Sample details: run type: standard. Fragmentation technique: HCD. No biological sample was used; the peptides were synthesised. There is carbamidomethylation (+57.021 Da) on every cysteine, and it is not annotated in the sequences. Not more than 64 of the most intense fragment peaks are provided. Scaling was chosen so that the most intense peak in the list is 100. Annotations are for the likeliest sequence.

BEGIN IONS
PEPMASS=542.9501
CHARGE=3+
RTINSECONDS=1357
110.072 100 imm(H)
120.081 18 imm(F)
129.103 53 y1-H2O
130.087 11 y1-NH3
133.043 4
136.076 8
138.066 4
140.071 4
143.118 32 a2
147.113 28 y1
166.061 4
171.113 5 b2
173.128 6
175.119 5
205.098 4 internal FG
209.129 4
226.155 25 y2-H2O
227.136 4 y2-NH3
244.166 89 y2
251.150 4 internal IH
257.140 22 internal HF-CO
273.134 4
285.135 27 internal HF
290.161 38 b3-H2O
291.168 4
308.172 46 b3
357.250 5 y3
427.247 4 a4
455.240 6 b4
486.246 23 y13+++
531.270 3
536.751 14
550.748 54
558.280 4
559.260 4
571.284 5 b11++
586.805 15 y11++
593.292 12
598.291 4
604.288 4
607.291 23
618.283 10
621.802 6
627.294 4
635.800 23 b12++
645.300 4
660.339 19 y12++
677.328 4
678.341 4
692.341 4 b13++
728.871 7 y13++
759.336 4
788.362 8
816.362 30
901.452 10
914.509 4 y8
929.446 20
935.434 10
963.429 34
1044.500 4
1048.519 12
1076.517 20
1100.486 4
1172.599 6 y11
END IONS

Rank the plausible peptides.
{"GIHFGNSSGRQELPK": 0.99}